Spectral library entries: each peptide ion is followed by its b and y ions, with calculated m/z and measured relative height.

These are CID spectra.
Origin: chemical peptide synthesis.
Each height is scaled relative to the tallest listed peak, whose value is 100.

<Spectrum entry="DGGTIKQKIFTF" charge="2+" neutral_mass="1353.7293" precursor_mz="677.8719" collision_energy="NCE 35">
<mz_values>230.077 267.134 331.125 392.224 414.202 444.209 456.271 471.274 512.813 527.286 544.809 563.337 572.304 591.848 595.332 620.358 655.381 700.362 783.440 828.457 911.535 941.541 1024.619 1088.610 1125.667 1182.688 1189.658 1239.710</mz_values>
<intensity_values>3.7 25.3 15.2 0.2 10.4 9.6 4.6 10.3 12.4 4.5 31.0 9.8 13.2 5.8 37.5 100.0 21.5 14.7 17.1 22.0 35.3 49.7 9.7 34.3 0.8 0.3 1.3 0.1</intensity_values>
<annotation>"b3+" "y2+" "b4+" "y6++" "y3+" "b5+" "y7++" "b9++" "y8++" "y4+" "b10++" "y9++" "b6+" "y10++" "b11++" "y11++" "y5+" "b7+" "y6+" "b8+" "y7+" "b9+" "y8+" "b10+" "y9+" "y10+" "b11+" "y11+"</annotation>
</Spectrum>

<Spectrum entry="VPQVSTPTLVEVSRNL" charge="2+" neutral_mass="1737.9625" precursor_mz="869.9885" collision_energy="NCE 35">
<mz_values>246.145 325.187 402.246 424.255 465.274 489.278 511.287 515.798 564.325 588.346 612.335 614.848 707.899 709.388 717.389 747.420 771.928 804.441 810.436 816.457 820.454 923.520 929.541 1022.588 1030.589 1127.642 1151.631 1228.690 1250.699 1315.722 1337.731 1414.790 1493.832 1542.849 1639.901</mz_values>
<intensity_values>0.1 14.6 2.0 12.9 0.7 12.4 4.1 0.1 1.8 10.8 6.6 0.7 0.4 0.5 24.9 5.7 5.2 8.7 1.6 14.5 72.1 3.8 5.2 8.0 3.0 100.0 4.9 28.2 4.5 57.2 0.6 20.4 0.5 8.2 0.1</intensity_values>
<annotation>"y2+" "b3+" "y3+" "b4+" "y8++" "y4+" "b5+" "y9++" "y10++" "y5+" "b6+" "y11++" "y13++" "b7+" "y6+" "b14++" "y14++" "b15++" "b8+" "y7+" "y15++" "b9+" "y8+" "b10+" "y9+" "y10+" "b11+" "y11+" "b12+" "y12+" "b13+" "y13+" "b14+" "y14+" "y15+"</annotation>
</Spectrum>

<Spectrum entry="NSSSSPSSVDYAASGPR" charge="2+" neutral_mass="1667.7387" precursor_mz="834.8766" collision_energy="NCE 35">
<mz_values>272.172 289.114 329.193 376.146 416.225 463.178 468.233 487.262 555.265 558.299 560.231 603.791 647.263 647.307 721.363 734.295 734.339 777.855 836.390 935.458 948.391 1022.490 1109.522 1111.454 1182.491 1206.575 1253.528 1293.607 1340.560 1380.639 1397.582 1467.671 1494.634</mz_values>
<intensity_values>1.5 1.5 4.1 0.5 8.2 6.2 2.7 9.0 0.2 12.9 0.6 15.1 7.4 7.4 21.1 16.4 16.4 8.9 0.6 9.9 4.8 9.1 5.1 2.8 3.0 100.0 5.5 16.9 2.1 9.3 1.2 1.9 0.2</intensity_values>
<annotation>"y2+" "b3+" "y3+" "b4+" "y4+" "b5+" "y9++" "y5+" "y11++" "y6+" "b6+" "y12++" "b7+" "y13++" "y7+" "b8+" "y15++" "y16++" "y8+" "y9+" "b10+" "y10+" "y11+" "b11+" "b12+" "y12+" "b13+" "y13+" "b14+" "y14+" "b15+" "y15+" "b16+"</annotation>
</Spectrum>

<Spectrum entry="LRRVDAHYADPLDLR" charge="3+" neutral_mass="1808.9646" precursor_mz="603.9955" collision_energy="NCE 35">
<mz_values>175.119 202.119 213.650 263.185 270.192 288.203 307.187 320.698 356.217 400.219 403.230 424.746 426.294 506.278 516.314 525.362 541.796 550.280 585.799 599.310 613.367 640.389 643.312 704.378 711.426 728.394 761.892 770.897 799.431 818.434 848.485 962.494 1011.548 1082.585 1099.553 1170.590 1197.612 1384.686</mz_values>
<intensity_values>1.3 0.1 0.4 0.3 1.0 31.7 0.1 12.1 0.8 0.8 0.8 2.8 1.6 2.6 1.6 1.1 5.4 5.2 6.1 0.9 20.7 10.5 0.3 1.7 1.1 1.0 100.0 0.6 1.3 1.6 1.2 1.2 0.1 0.1 0.5 2.6 0.2 0.1</intensity_values>
<annotation>"y1+" "y3++" "b3++" "b4++" "b2+" "y2+" "y5++" "b5++" "b6++" "y7++" "y3+" "b7++" "b3+" "b8++" "y4+" "b4+" "b9++" "y9++" "y10++" "b10++" "y5+" "b5+" "y11++" "b12++" "b6+" "y6+" "b13++" "y13++" "y7+" "b14++" "b7+" "y8+" "b8+" "b9+" "y9+" "y10+" "b10+" "y12+"</annotation>
</Spectrum>

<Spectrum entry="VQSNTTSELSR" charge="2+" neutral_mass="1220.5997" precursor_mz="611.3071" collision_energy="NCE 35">
<mz_values>175.119 228.134 262.151 296.158 315.166 346.682 375.235 397.206 429.209 454.228 497.744 504.278 530.257 561.773 591.310 631.305 692.357 718.337 793.405 847.379 907.448 960.463 994.480 1047.495 1122.539</mz_values>
<intensity_values>0.6 20.1 5.2 0.1 3.9 0.1 6.4 0.5 2.7 0.2 2.2 5.6 5.1 17.9 15.3 2.0 18.4 0.3 13.0 1.8 13.8 3.8 100.0 1.8 0.4</intensity_values>
<annotation>"y1+" "b2+" "y2+" "y5++" "b3+" "y6++" "y3+" "y7++" "b4+" "y8++" "y9++" "y4+" "b5+" "y10++" "y5+" "b6+" "y6+" "b7+" "y7+" "b8+" "y8+" "b9+" "y9+" "b10+" "y10+"</annotation>
</Spectrum>